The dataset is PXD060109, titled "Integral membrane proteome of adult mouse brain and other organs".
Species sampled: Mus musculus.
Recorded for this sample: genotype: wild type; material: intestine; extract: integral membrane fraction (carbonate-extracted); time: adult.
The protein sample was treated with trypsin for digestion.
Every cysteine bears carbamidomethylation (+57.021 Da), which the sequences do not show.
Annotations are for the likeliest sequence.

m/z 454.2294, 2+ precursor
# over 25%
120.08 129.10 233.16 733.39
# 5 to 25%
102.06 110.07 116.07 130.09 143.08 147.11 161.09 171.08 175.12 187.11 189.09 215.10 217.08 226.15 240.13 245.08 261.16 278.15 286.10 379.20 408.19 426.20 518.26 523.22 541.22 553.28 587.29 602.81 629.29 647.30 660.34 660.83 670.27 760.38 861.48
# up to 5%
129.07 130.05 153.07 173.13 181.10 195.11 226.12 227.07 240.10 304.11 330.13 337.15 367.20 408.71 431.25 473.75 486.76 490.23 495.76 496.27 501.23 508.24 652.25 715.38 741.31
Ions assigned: 147.11 y1+ +K; 261.16 y2+ +N; 518.26 b4+; 647.30 b5+ +E; 129.10 y1-H2O+; 130.09 y1-NH3+; 501.23 b4-NH3+; 629.29 b5-H2O+; 102.06 Imm-E; 120.08 Imm-F
Best match: QIFEENK
Assignment confidence: 0.50
Lower-ranked matches: FIENQEK - 0.25
More than one peptide fits the precursor and some of the fragments.
Looks chimeric with: EGKEDEASTDVDEKPKETMK [z=5] - 278.15 y2+; 379.20 y3+; 508.24 y4+; 733.39 y6+; 861.48 y7+